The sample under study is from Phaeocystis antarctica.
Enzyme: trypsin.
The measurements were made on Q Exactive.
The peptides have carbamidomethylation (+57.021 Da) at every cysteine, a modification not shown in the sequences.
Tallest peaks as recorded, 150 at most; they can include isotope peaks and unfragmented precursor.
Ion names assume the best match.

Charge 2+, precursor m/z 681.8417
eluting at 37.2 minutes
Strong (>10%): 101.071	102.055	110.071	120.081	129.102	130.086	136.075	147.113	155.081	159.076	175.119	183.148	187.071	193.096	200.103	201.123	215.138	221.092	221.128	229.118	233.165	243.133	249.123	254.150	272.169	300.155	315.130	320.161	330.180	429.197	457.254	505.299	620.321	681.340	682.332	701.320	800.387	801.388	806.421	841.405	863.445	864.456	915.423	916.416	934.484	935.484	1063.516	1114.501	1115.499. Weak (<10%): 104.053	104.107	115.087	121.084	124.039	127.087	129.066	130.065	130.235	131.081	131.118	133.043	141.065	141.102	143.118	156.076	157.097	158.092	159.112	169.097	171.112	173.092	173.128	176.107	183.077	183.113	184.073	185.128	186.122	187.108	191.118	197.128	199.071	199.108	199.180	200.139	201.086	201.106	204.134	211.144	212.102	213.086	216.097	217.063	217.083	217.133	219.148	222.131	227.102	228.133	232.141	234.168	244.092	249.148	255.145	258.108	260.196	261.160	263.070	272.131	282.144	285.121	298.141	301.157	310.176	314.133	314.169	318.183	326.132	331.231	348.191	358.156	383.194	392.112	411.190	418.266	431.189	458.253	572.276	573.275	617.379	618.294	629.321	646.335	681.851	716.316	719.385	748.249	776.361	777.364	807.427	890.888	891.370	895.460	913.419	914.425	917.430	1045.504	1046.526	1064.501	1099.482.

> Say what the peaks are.
147.113 y_1
260.196 y_2
331.231 y_3
418.266 y_4
505.299 y_5
620.321 y_6
719.385 y_7
806.421 y_8
863.445 y_9
934.484 y_10
1063.516 y_11
187.071 b_2
300.155 b_3
429.197 b_4
129.102 y_1-H2O
130.086 y_1-NH3
1045.504 y_11-H2O
282.144 b_3-H2O
411.190 b_4-H2O
159.076 a_2
216.097 internal AGS
258.108 internal EAG
314.169 internal LEA
102.055 E immonium
301.157 b_3 M+1
807.427 y_8 M+1
864.456 y_9 M+1
935.484 y_10 M+1

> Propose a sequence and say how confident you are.
ADLEAGSVDSSALK
Reliability: 0.99